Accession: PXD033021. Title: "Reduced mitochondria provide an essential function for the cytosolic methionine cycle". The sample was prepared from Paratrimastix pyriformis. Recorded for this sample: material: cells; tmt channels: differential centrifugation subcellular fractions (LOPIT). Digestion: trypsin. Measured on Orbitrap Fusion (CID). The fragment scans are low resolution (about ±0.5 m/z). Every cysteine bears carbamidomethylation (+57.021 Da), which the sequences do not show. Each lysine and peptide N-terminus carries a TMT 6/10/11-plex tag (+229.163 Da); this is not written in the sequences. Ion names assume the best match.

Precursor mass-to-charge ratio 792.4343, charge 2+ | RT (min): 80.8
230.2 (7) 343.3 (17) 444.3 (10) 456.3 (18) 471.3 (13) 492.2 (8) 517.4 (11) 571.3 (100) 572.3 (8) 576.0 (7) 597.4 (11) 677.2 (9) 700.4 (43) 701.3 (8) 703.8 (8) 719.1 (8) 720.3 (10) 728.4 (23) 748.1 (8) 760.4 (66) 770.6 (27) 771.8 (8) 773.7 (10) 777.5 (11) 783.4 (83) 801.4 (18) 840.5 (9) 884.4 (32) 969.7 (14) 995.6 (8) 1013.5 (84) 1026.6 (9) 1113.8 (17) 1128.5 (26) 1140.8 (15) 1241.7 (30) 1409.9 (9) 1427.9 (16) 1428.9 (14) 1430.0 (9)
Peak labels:
mz,ion
343.3,b1
456.3,b2
471.3,y4
571.3,b3
572.3,b3 isotope
597.4,y6-H2O
700.4,b4
701.3,b4 isotope
801.4,b5
884.4,y9
995.6,y10-H2O
1013.5,y10
1026.6,b8
1128.5,y11
1241.7,y12
1409.9,b12
Peptide call: LLDETPAGSPAQR
Chance of being right: 99%
Precursor mass error: +1.4 ppm
Backbone bonds with an ion: 8 of 12
Protein: ALG-2 interacting protein X (PAPYR_5852, A0ABQ8UGS3)
Observed mass: 1582.854 Da
Residues whose order the peaks leave open: P6-G8, P10-Q12